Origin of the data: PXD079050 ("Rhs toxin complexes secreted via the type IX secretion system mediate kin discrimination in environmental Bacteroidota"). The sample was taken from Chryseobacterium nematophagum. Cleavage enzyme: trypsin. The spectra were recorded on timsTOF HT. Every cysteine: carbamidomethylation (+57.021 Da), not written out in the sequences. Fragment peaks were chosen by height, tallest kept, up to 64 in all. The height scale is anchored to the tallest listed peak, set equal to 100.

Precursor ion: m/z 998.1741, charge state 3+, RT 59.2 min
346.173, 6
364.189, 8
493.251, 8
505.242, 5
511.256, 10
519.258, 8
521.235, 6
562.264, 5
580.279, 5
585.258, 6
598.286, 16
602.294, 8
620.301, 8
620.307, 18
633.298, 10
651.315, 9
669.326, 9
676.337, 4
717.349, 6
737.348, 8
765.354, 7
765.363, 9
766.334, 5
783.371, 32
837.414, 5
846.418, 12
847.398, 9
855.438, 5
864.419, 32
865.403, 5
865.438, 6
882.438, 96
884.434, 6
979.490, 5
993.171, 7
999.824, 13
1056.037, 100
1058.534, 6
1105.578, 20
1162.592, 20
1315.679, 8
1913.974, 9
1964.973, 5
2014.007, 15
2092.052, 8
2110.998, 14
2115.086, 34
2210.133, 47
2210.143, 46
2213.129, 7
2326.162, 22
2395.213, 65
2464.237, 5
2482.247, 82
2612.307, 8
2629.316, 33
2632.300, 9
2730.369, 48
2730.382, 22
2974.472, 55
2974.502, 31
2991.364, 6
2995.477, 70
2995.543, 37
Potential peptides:
- YVTFSANVPTGDVDYLMVRPMGTFAIK - 90%
Mods: none | Formula: C137H210N32O39S2 | Monoisotopic mass: 2991.4874 Da | Mass error: +4.4 ppm | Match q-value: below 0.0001 | Protein: T9SS C-terminal target domain-containing protein (D1632_04700, A0A3M7LCL1) | Protein positions: 341-367 | Species: Chryseobacterium nematophagum | Order not shown by the fragments: Y1-V2, T10-K27
Assigned peaks: {"y18+": 2014.01, "y19++": 1056.04, "y20+": 2210.13, "y20++": 1105.58, "y21++": 1162.59, "y22+": 2395.21, "y23+": 2482.25, "y24+": 2629.32, "y25+": 2730.37, "b3+": 364.19, "b4+": 511.26, "b5+": 598.29, "b6+": 669.33, "b7+": 783.37, "b8+": 882.44, "b9+": 979.49, "y23-H2O+": 2464.24, "y24-NH3+": 2612.31, "b3-H2O+": 346.17, "b5-H2O+": 580.28, "b6-H2O+": 651.32, "b7-H2O+": 765.35, "b7-NH3+": 766.33, "b8-H2O+": 864.42, "b8-NH3+": 865.40}